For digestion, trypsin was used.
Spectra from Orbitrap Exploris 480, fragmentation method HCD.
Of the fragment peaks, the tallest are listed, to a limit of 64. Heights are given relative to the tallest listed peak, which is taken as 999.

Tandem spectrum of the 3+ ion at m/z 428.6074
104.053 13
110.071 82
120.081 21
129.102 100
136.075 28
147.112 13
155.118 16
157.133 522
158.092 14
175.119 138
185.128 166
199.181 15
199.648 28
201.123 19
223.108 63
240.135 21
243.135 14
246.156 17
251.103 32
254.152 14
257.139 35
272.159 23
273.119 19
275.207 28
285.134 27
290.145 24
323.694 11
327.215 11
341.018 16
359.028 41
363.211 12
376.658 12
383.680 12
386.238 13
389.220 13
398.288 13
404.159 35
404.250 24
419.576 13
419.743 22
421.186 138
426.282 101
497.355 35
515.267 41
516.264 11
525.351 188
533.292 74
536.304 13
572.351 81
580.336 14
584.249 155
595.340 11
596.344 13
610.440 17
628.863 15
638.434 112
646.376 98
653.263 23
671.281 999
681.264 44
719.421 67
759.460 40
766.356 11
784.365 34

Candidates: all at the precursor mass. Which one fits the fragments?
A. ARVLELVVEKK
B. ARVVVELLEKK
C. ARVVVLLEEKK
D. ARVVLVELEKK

C

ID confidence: confident
Annotation:
y1-18 129.102
y1 147.112
y2 275.207
y5(2+) 323.694
b3 327.215
y3-18 386.238
a4 398.288
y3 404.250
b4 426.282
a5 497.355
y4-17 516.264
b5 525.351
y4 533.292
a6 610.440
b6 638.434
y5 646.376
y6 759.460
Probable second peptide in the scan: ALSYMDR (2+), giving y1 175.119, b2 185.128, b3 272.159, y2 290.145, y3 421.186, y4 584.249, y5 671.281, y6 784.365